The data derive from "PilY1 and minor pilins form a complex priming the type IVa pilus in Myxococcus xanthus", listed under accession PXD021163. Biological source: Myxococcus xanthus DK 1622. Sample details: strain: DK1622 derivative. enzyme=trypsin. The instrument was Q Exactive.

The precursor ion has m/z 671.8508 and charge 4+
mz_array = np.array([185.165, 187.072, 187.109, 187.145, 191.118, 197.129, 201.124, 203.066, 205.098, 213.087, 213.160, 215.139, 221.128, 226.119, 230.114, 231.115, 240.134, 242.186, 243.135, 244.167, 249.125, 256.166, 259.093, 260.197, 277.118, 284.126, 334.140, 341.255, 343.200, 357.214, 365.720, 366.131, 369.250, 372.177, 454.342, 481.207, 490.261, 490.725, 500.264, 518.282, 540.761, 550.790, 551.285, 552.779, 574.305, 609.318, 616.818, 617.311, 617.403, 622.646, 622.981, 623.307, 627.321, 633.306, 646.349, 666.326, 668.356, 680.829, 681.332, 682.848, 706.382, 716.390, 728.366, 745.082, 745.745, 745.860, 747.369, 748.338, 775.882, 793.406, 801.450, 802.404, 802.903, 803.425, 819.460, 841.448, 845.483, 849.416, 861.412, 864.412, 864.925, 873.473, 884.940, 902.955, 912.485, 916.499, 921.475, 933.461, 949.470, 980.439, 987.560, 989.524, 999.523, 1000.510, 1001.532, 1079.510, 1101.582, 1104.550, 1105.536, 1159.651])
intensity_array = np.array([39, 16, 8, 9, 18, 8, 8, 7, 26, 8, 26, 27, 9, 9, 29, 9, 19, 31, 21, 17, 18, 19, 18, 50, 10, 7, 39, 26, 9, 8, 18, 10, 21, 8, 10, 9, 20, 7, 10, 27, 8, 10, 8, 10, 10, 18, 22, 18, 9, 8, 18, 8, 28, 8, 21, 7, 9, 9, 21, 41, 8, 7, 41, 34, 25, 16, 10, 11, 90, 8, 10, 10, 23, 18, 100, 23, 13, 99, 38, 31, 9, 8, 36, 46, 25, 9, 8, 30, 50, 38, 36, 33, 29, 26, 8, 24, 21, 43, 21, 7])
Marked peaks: 260.197 = y2 +IK, 518.282 = y4 +EE, 633.306 = y5 +D, 748.338 = y6 +D, 861.412 = y7 +L, 989.524 = y8 +K, 1104.550 = y9 +D, 552.779 = y9^2, 609.318 = y10^2 +L, 682.848 = y11^2 +F, 747.369 = y12^2 +E, 775.882 = y13^2 +G, 849.416 = y14^2 +F, 884.940 = y15^2 +A, 933.461 = y16^2 +P, 622.646 = y16^3, 242.186 = b2 +LK, 341.255 = b3 +V, 454.342 = b4 +I, 617.403 = b5 +Y, 819.460 = b7 +SD, 916.499 = b8 +P, 987.560 = b9 +A, 912.485 = b16^2, 646.349 = b17^3 +L, 500.264 = y4-18, 801.450 = b7-18, 284.126 = int. DPA, 334.140 = int. FGE, 357.214 = int. LDK, 366.131 = int. YSD, 372.177 = int. EEI, 481.207 = int. FGEF, 622.981 = y16^3 13C
Suggested sequence: LKVIYSDPAFGEFLDKLDDEEIK
Certainty: 0.99
Alternatives: none close
Modifications: none
Calculated mass: 2683.3633 Da
Intensity explained: 45%
Bonds covered: 18 of 22
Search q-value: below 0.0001
From protein: DNA-directed RNA polymerase subunit beta (rpoB, Q1D7U3)
Location: 1186-1208
Observed mass: 2683.374 Da
Residues the ladder does not order: L1-K2, S6-D7, I22-K23
Another precursor seems to contribute: TQEAHVQGEVLEEMTSAITHSLDR, charge 4, m/z 671.08; its peaks: 230.114 = b2, 490.261 = y4, 627.321 = y5, 666.326 = b6, 728.366 = y6, 841.448 = y7, 980.439 = b9, 999.523 = y9, 1079.510 = b10